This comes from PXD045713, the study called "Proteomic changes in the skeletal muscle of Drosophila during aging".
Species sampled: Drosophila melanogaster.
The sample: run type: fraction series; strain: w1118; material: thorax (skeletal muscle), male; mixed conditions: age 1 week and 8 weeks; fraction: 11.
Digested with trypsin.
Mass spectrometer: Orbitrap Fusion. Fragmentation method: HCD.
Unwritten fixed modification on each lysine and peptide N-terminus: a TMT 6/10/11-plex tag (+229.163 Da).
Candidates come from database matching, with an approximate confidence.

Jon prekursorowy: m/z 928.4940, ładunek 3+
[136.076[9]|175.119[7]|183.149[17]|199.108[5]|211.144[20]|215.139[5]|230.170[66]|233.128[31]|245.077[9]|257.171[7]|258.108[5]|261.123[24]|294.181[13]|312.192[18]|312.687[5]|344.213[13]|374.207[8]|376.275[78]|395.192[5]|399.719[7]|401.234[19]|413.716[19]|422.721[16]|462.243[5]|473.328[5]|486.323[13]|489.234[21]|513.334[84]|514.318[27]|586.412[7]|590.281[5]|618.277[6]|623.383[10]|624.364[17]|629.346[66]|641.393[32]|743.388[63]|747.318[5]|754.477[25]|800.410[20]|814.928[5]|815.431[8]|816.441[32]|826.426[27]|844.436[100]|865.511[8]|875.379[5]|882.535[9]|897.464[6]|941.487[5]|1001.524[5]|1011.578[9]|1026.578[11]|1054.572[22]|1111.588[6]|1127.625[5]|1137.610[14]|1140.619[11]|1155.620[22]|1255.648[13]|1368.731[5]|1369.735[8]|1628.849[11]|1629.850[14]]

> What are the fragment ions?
[(376.275, "y1 +K"), (513.334, "y2 +H"), (257.171, "y2++"), (641.393, "y3 +Q"), (754.477, "y4 +L"), (882.535, "y5 +Q"), (1011.578, "y6 +E"), (1140.619, "y7 +E"), (1255.648, "y8 +D"), (1368.731, "y9 +L"), (1628.849, "y11 +PY"), (814.928, "y11++"), (344.213, "b1 +N"), (401.234, "b2 +G"), (514.318, "b3 +I"), (629.346, "b4 +D"), (743.388, "b5 +N"), (844.436, "b6 +T"), (941.487, "b7 +P"), (1054.572, "b8 +L"), (1155.620, "b9 +T"), (623.383, "y3-H2O"), (624.364, "y3-NH3"), (312.687, "y3-NH3++"), (865.511, "y5-NH3"), (826.426, "b6-H2O"), (1137.610, "b9-H2O"), (486.323, "a3"), (816.441, "a6"), (1026.578, "a8"), (1127.625, "a9"), (183.149, "int PL-CO"), (199.108, "int TP"), (211.144, "int PL"), (215.139, "int LT"), (233.128, "int PY-CO"), (245.077, "int DE"), (258.108, "int EQ"), (261.123, "int PY"), (294.181, "int TPL-H2O"), (312.192, "int TPL"), (374.207, "int PYL"), (489.234, "int PYLD"), (618.277, "int PYLDE"), (747.318, "int PYLDEE"), (136.076, "immonium Y"), (230.170, "intact tag"), (815.431, "y11++ M+1"), (1369.735, "y9 M+1"), (1629.850, "y11 M+1")]

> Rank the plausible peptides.
NGIDNTPLTPYLDEEQLQHK [99%]

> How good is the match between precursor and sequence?
The error is +2.1 ppm, given a calculated m/z of 928.4920.

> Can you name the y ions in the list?
y1, y2, y3, y4, y5, y6, y7, y8, y9 and y11.

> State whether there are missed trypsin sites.
The peptide contains none.